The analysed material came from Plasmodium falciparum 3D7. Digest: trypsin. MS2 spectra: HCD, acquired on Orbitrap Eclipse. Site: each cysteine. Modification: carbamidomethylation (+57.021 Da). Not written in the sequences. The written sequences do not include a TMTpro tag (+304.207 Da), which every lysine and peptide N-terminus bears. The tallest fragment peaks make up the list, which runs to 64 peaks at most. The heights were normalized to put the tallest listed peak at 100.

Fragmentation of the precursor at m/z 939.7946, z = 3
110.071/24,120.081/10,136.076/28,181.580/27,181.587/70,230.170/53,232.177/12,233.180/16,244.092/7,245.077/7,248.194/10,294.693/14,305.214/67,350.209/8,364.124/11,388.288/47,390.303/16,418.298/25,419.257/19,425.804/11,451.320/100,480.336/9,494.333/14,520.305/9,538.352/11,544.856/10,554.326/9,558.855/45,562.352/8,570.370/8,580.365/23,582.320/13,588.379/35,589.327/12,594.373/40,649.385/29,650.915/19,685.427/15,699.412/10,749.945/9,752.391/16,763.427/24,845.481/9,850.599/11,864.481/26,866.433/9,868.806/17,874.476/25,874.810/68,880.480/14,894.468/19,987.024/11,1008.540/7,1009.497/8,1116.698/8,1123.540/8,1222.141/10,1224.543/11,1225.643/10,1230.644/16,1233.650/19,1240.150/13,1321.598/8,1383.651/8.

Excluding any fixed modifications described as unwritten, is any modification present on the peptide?
Yes, phosphorylation on S7 and phosphorylation on S13.

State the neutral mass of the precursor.
2816.362 Da, where the mass equals 3 times (m/z − 1.00728).

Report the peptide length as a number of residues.
It has 15 residues.

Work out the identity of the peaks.
ion	m/z
y1+ +K	451.32
y2+ +E	580.37
b1+ +I	418.30
b2+ +K	850.60
b2++	425.80
b3++ +H	494.33
b4+ +E	1116.70
b4++	558.86
b5++ +A	594.37
b6++ +I	650.92
y2-H2O+	562.35
y3-H3PO4+	649.39
y4-H3PO4+	763.43
y5-H3PO4+	894.47
y6-H3PO4+	1009.50
y7-H3PO4+	1123.54
b7-H3PO4++	685.43
b8-H3PO4++	749.95
b10-H3PO4++	864.48
b12-H3PO4++	987.02
a1+	390.30
int(KHE)	699.41
Imm-H	110.07
tag ion	305.21

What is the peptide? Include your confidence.
IKHEAIS(+79.97)ENDMNS(+79.97)EK
Match probability: 0.99
Alternative assignments: none found